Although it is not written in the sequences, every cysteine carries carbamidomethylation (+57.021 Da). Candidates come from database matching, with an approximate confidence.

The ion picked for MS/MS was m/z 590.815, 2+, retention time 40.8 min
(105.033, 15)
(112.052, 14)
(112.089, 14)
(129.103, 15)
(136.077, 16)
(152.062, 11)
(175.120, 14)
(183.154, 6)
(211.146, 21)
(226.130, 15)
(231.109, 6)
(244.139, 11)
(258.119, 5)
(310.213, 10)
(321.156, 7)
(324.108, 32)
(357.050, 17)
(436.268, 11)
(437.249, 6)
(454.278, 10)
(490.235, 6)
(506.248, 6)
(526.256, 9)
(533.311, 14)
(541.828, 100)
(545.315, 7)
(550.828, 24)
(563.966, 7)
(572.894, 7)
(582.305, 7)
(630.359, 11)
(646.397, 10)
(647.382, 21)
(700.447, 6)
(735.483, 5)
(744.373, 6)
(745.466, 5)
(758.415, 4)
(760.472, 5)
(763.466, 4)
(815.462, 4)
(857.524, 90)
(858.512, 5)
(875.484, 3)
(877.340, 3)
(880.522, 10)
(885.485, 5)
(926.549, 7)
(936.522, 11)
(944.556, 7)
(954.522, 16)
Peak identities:
- y1 +R, 175.120
- y3 +VY, 437.249
- y5 +PL, 647.382
- y6 +L, 760.472
- y7 +P, 857.524
- b2 +RS[Phospho], 324.108
- b6, 744.373
- y2-17, 321.156
- y5-17, 630.359
- y8-98, 926.549
- b2-98, 226.130
- b4-98, 436.268
- b5-98, 533.311
- b6-98, 646.397
- b7-98, 745.466
- p-98^2, 541.828
- p-17^2, 582.305
- internal-PLV, 310.213
- imm R-17, 112.089
- imm Y, 136.077
Match: RS[Phospho]PLPLVYR [0.99]
Modified residues: phosphorylation on S2 | Elemental formula: C51H86N15O15P | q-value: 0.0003

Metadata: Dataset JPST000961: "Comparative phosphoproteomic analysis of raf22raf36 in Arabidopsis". The biological material was derived from Arabidopsis thaliana. Proteins were cut into peptides with trypsin. The instrument was TripleTOF 5600.